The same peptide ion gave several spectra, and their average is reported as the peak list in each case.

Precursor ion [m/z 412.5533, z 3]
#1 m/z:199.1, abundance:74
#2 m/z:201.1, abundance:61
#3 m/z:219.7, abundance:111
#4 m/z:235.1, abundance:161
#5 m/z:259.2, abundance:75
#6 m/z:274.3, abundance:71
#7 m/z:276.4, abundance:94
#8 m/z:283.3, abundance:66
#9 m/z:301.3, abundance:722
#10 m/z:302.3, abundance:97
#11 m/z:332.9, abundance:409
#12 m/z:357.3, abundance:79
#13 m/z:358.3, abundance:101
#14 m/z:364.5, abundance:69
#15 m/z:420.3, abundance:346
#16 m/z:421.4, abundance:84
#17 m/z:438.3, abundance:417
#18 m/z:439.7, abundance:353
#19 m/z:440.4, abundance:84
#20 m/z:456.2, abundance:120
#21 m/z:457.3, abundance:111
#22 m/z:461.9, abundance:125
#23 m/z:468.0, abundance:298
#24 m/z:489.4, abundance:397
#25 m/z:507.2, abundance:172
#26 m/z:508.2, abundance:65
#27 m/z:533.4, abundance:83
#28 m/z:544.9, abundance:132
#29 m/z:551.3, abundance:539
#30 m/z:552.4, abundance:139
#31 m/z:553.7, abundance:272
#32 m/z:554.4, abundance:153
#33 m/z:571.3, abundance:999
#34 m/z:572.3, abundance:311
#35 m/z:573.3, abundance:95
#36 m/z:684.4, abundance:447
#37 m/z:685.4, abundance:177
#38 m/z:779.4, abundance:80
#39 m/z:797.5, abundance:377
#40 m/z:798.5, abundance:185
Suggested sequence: Q[Gln->pyro-Glu]M[Oxidation]VVDILHPGK
Match confidence: confident
Modifications: cyclisation to pyroglutamate on Q1 and oxidation on M2
Share of listed intensity explained: 45%
Cleavages seen: 7 of 10
Residues the ladder does not order: Q1-M2, P9-K11
Labelled peaks: 301.3 -> y3, 551.3 -> y5, 438.3 -> y4, 332.9 -> y6++, 489.4 -> y9++, 439.7 -> y8++, 420.3 -> y4-H2O, 552.4 -> y5 isotope, 219.7 -> y4++, 358.3 -> b3, 276.4 -> y5++, 421.4 -> y4-H2O isotope, 779.4 -> y7, 259.2 -> b2, 283.3 -> y3-H2O

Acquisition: Organism: Schizosaccharomyces pombe. Ion dissociation was performed by CID. Low-resolution MS/MS; allow 0.5 m/z on fragment masses.